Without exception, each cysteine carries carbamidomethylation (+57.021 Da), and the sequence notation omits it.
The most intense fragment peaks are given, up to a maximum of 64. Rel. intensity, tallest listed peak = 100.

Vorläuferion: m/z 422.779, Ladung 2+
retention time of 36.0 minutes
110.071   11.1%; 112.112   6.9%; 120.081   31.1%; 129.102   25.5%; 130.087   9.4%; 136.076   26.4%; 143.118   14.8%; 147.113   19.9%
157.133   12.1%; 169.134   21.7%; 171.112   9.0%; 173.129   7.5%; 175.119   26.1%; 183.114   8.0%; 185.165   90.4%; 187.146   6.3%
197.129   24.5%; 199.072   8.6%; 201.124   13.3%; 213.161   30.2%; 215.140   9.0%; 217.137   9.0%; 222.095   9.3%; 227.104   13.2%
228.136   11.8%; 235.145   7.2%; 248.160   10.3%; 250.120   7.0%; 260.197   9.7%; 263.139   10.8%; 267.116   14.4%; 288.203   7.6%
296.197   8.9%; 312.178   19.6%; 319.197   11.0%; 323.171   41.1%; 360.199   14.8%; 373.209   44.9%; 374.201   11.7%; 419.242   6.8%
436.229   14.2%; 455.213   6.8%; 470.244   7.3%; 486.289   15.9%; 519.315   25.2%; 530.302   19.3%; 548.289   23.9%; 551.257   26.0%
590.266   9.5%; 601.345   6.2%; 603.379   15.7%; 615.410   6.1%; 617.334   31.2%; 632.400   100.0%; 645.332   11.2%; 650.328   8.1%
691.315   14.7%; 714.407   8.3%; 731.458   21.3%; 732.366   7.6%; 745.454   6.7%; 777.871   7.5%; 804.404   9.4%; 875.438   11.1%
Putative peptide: LVITVATK, 0.50 or LVLTVATK, 0.50
The I/L forms fit the peaks equally well.
Interpreted peaks (top candidate):
147.113  y1+
248.160  y2+
319.197  y3+
519.315  y5+
632.400  y6+
731.458  y7+
213.161  b2+
129.102  y1-H2O+
130.087  y1-NH3+
201.124  y4-NH3++
185.165  a2+
373.209  TVAT internal

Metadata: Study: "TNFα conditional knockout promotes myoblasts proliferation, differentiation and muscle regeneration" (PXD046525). The sample was obtained from Mus musculus. Conditions of this sample: material: primary myoblasts; genotype: floxed control (Tnf flox); time: 2 days differentiation; extract: cytoplasmic protein fraction. Peptides were produced with trypsin as the protease. Precursors were fragmented using HCD; instrument: Orbitrap Exploris 480.